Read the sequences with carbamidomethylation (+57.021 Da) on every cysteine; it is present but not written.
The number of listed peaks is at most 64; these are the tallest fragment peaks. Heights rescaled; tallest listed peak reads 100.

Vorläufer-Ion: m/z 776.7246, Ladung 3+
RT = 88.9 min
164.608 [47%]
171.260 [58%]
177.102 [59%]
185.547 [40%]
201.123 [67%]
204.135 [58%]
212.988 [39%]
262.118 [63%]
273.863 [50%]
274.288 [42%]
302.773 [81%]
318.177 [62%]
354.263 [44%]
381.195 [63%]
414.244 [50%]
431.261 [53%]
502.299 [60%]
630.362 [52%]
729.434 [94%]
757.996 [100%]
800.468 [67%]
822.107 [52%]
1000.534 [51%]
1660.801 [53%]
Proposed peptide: GFGFVAFETTEAAEAAVQALNGK (90%)
Modified residues: none
Intensity explained: 44%
Cleavages seen: 9 of 22
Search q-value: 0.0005
Protein: Polyadenylate-binding protein (pAbp, P21187)
Species: Drosophila melanogaster
Order not fixed by the main ion series: G1-G3, F4-A13, E14-A15, G22-K23
Labelled peaks: 204.135 [y2+] | 318.177 [y3+] | 431.261 [y4+] | 502.299 [y5+] | 630.362 [y6+] | 729.434 [y7+] | 800.468 [y8+] | 1000.534 [y10+] | 262.118 [b3+] | 177.102 [a2+]

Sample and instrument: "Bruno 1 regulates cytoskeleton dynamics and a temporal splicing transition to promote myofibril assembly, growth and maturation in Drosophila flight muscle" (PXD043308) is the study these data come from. The specimen is from Drosophila melanogaster. Recorded for this sample: material: flight muscle. Protease used: trypsin. The mass spectrometer used was Q Exactive HF, with HCD as the fragmentation method.